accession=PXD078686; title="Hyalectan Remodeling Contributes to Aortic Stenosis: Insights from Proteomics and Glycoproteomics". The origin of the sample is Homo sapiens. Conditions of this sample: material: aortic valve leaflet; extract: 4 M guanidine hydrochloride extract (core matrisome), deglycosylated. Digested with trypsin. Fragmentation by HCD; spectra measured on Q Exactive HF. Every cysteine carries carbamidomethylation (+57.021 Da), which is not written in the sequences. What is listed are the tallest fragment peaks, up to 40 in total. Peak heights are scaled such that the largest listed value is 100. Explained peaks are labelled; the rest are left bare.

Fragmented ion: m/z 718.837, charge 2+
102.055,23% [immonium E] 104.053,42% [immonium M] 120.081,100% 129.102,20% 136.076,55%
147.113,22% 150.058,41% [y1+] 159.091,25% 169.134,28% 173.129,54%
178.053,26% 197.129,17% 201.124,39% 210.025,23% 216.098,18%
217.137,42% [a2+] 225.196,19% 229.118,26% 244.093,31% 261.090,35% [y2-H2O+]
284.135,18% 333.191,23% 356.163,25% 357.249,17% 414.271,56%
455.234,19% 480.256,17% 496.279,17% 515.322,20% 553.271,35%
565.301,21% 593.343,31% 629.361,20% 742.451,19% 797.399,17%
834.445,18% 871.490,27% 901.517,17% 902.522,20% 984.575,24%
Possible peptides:
1) MLDQTLLDLN(deam)EM (confidence 0.50)
2) MLDQ(deam)TLLDLNEM (confidence 0.05)
3) something else (confidence 0.45)
Observed mass: 1435.659 Da